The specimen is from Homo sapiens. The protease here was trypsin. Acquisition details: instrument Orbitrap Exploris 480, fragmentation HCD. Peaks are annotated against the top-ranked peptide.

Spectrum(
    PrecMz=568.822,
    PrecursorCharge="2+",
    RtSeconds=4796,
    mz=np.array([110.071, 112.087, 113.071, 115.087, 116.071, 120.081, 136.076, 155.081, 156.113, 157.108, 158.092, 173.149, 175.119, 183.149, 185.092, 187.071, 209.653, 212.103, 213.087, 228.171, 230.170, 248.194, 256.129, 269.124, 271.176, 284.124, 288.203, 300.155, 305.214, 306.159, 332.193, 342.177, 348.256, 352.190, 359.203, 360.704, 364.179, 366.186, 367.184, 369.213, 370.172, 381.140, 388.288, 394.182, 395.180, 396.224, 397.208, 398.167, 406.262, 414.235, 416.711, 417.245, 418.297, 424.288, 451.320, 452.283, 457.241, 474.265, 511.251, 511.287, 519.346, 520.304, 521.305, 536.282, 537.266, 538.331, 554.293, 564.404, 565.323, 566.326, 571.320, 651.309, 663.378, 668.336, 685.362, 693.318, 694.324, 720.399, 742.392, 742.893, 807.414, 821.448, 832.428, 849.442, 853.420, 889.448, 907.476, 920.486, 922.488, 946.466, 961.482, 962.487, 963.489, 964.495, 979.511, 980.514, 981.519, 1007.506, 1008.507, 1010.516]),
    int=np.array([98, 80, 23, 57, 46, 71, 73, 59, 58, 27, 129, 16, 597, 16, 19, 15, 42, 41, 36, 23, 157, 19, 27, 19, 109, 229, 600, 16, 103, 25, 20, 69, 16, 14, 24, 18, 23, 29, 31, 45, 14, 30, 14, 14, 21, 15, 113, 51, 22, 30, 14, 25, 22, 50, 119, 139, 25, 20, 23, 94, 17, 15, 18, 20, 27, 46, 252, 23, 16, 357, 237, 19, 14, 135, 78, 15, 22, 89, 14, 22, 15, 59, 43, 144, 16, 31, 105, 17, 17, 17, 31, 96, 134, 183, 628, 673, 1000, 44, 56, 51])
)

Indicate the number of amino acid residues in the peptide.
7 residues long.

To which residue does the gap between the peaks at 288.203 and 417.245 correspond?
gap=129.042; residue=glutamate (E); residue mass=129.043

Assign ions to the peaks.
112.087 is imm. R-NH3, 120.081 is imm. F, 157.108 is y(1)-H2O, 158.092 is y(1)-NH3, 175.119 is y(1), 269.124 is internal NPG, 271.176 is y(2)-NH3, 284.124 is internal PGE, 288.203 is y(2), 300.155 is internal GEL, 305.214 is tag ion, 397.208 is internal PGEL, 398.167 is internal NPGE, 417.245 is y(3), 424.288 is a(1), 452.283 is b(1), 457.241 is y(4)-NH3, 474.265 is y(4), 538.331 is a(2), 554.293 is y(5)-NH3, 566.326 is b(2), 571.320 is y(5), 663.378 is b(3), 668.336 is y(6)-NH3, 685.362 is y(6), 720.399 is b(4), 821.448 is a(5), 849.442 is b(5)

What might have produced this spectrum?
(tmtpro)-FNPGELR - very high

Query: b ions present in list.
b1, b2, b3, b4 and b5.